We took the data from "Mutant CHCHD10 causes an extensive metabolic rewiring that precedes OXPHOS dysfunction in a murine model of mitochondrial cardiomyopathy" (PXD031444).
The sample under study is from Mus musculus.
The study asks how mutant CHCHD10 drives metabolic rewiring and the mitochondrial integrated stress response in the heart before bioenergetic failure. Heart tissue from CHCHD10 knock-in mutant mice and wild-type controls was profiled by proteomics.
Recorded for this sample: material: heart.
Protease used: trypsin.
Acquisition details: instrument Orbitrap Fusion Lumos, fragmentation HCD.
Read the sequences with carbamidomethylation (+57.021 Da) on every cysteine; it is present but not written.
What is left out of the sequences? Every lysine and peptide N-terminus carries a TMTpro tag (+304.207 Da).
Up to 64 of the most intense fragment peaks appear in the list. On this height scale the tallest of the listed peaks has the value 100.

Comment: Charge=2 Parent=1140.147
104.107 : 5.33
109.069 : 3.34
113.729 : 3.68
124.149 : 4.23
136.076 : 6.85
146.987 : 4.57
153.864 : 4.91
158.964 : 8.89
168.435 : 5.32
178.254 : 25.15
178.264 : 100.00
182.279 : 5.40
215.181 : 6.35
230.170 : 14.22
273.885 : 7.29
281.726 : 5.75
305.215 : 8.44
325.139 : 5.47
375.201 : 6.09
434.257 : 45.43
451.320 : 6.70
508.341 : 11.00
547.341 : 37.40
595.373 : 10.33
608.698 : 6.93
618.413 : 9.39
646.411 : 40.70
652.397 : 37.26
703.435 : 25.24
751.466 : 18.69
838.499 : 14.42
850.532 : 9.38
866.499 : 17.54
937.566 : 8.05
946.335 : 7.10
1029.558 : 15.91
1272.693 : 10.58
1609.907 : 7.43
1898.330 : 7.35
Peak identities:
| m/z | ion |
|---|---|
| 136.076 | imm. Y |
| 305.215 | cleaved tag |
| 434.257 | b1 |
| 451.320 | y1 |
| 508.341 | y2 |
| 547.341 | b2 |
| 595.373 | y3 |
| 618.413 | a3 |
| 646.411 | b3 |
| 652.397 | y4 |
| 703.435 | b4 |
| 751.466 | y5 |
| 838.499 | a5 |
| 850.532 | y6 |
| 866.499 | b5 |
| 937.566 | y7 |
| 1029.558 | b6 |
Putative IDs:
- ELVGYYIEASVVGSGK, 99%
Monoisotopic mass: 2278.2706 Da
Intensity explained: 56%
Order taken from the database: I7-A9